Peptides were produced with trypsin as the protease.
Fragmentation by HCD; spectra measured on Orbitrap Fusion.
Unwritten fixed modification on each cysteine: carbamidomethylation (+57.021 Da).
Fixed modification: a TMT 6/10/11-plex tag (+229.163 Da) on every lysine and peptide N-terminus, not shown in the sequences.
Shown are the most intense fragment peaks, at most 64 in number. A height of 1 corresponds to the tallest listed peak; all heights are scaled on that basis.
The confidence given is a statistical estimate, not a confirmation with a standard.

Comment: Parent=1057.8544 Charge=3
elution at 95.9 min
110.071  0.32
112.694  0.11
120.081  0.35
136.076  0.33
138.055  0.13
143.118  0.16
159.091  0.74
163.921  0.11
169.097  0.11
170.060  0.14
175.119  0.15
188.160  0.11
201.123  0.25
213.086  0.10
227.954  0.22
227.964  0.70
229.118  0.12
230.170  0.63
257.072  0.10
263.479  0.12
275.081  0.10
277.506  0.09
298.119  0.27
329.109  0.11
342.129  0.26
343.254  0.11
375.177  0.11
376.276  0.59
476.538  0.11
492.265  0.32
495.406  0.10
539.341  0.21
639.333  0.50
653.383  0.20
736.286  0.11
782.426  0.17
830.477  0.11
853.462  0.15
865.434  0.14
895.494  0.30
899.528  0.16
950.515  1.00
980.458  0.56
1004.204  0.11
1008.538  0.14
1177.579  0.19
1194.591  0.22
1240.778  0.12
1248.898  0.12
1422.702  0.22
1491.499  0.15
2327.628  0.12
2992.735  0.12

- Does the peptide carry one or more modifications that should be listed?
  The answer is no.

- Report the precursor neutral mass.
  Using (m/z − 1.00728) × 3, the mass is 3170.541 Da.

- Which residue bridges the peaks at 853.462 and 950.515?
  A gap of 97.053 fits proline (P), residue mass 97.053.

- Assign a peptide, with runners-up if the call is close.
  DFFPEDITVEWQWNGQPAENYK
Conf.: 99%

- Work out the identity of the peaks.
  imm. F 120.081; imm. Y 136.076; imm. W 159.091; int(PA) 169.097; int(TV) 201.123; int(DI) 229.118; whole tag 230.170; int(PED) 342.129; y1+ 376.276; b2+ 492.265; y2+ 539.341; b3+ 639.333; y3+ 653.383; y4+ 782.426; y5+ 853.462; b5+ 865.434; y6+ 950.515; b6+ 980.458; b8+ 1194.591; b10+ 1422.702

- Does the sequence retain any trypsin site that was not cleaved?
  It has none.

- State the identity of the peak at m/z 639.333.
  m/z: 639.333 | Ion: b3+ | Description: the first 3 residues (DFF), charge 1+

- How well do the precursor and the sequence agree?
  Calculated m/z 1057.8536 implies an error of +0.7 ppm.